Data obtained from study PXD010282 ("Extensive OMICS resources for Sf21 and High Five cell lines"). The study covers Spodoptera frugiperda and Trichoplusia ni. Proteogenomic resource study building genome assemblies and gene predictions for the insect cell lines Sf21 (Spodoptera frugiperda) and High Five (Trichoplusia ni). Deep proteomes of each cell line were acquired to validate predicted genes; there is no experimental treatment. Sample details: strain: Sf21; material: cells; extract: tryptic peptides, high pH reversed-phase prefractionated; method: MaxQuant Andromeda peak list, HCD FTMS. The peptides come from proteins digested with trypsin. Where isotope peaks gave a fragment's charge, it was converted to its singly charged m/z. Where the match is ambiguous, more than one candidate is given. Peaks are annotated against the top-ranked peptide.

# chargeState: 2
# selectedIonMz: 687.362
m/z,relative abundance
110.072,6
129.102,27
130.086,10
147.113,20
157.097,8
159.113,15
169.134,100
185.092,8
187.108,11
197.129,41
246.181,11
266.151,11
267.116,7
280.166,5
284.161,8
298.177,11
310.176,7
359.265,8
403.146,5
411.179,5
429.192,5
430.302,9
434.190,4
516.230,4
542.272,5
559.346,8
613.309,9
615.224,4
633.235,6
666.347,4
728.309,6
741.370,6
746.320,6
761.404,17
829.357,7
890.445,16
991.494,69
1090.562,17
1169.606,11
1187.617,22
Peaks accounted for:
- 129.102: y1-H2O+
- 130.086: y1-NH3+
- 147.113: y1+
- 157.097: int SP-CO
- 159.113: a2+
- 169.134: int PV-CO
- 185.092: int SP
- 187.108: b2+
- 197.129: int PV
- 246.181: y2+
- 266.151: b3-H2O+
- 280.166: int PVT-H2O
- 284.161: b3+
- 298.177: int PVT
- 359.265: y3+
- 403.146: int SDEA
- 430.302: y4+
- 559.346: y5+
- 761.404: y7+
- 890.445: y8+
- 991.494: y9+
- 1090.562: y10+
- 1169.606: y11-H2O+
- 1187.617: y11+
Interpretation: VSPVTESDEALVK
Posterior probability: 99%
Modifications: none; Formula: C59H100N14O23; Cleavages seen: 10 of 12